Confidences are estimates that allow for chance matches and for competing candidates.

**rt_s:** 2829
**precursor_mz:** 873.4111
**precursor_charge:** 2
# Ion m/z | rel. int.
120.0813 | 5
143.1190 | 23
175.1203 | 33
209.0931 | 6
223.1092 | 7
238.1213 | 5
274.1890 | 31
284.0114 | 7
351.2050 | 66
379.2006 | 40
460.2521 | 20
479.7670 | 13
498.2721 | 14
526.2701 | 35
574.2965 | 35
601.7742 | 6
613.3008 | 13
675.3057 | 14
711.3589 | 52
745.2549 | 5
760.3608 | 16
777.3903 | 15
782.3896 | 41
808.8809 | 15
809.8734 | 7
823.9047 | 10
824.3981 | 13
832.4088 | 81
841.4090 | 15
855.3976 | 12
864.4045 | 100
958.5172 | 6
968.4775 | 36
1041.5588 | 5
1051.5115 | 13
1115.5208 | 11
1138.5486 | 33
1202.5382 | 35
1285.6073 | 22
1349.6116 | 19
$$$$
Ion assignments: imm F at 120.0813, y1 at 175.1203, b2-H2O at 209.0931, y2 at 274.1890, b4-H2O at 379.2006, y4 at 460.2521, b5-H2O at 526.2701, y5 at 574.2965, y10 2+ at 601.7742, b6-H2O at 613.3008, y11 2+ at 675.3057, y6 at 711.3589, y13 2+ at 760.3608, y7 at 782.3896, y14 2+ at 808.8809, parent-CH4SO 2+ at 841.4090, parent-H2O 2+ at 864.4045, y8 at 968.4775, y9-CH4SO at 1051.5115, y9 at 1115.5208, y10-CH4SO at 1138.5486, y10 at 1202.5382, y11-CH4SO at 1285.6073, y11 at 1349.6116
Best match: EPGLFSM(+15.99)WAHNGEVR (prob. 99%)
Chemical formula: C77H112N22O23S | Theoretical neutral mass: 1744.7991 Da | Mass error: +4.9 ppm | Matched intensity: 69% | Neutral mass: 1744.808 Da | Residues whose order the peaks leave open: G3-L4, G12-E13

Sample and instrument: Derived from Homo sapiens. Fragmentation method: HCD.